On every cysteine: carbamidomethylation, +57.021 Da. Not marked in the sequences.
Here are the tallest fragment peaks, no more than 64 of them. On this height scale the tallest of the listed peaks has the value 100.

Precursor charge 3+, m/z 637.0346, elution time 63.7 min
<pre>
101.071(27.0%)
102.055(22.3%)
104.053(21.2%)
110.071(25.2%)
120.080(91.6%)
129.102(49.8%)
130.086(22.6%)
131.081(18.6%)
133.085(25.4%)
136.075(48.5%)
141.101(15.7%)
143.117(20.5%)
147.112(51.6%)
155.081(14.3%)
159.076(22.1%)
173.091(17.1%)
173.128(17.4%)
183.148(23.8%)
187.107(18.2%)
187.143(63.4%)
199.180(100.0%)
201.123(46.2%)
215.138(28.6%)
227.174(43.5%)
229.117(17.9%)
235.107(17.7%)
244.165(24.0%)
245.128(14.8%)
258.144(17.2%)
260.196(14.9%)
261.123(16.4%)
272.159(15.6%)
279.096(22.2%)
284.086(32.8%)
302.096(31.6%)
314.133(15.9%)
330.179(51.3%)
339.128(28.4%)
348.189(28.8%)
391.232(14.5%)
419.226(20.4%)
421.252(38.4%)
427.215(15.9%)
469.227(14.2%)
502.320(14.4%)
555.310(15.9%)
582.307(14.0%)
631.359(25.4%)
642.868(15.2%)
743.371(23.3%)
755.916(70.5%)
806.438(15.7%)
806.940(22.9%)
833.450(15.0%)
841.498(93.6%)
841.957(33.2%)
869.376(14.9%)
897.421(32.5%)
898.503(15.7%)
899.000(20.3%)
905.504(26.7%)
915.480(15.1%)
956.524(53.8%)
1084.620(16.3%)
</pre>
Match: ILATPESIKPLDELLEK (very high, 99%)
PTMs: none
Elemental formula: C87H149N19O28
Theoretical neutral mass: 1908.0819 Da
Error: +0.0 ppm
Backbone bonds with an ion: 10 of 16
Protein match: Uncharacterized protein LOC116293405 (LOC116293405, A0A6P8HNS4)
Location: 288-304
Neutral mass: 1908.082 Da
Termini: one end was not made by the enzyme
Order not fixed by the main ion series: P5-E6, S7-I8, P10-D12, L14-E16
Matched peaks: 102.055 imm(E) | 129.102 y1-H2O | 130.086 y1-NH3 | 147.112 y1 | 199.180 a2 | 227.174 b2 | 258.144 y2-H2O | 314.133 PES internal | 427.215 PESI internal | 502.320 y4 | 555.310 PESIK internal | 631.359 y5 | 642.868 y11++ | 755.916 y13++ | 806.438 y14++ | 806.940 y14++ iso1 | 833.450 y15-NH3++ | 841.957 y15++ | 898.503 y16++ | 899.000 y16++ iso1 | 956.524 y8 | 1084.620 y9

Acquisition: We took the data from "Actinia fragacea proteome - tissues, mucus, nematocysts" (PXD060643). The sample comes from Actinia fragacea. The sample: extract: SDT buffer protein extract, trypsin digest. The sample was digested using trypsin. Mass spectrometer used: Q Exactive HF.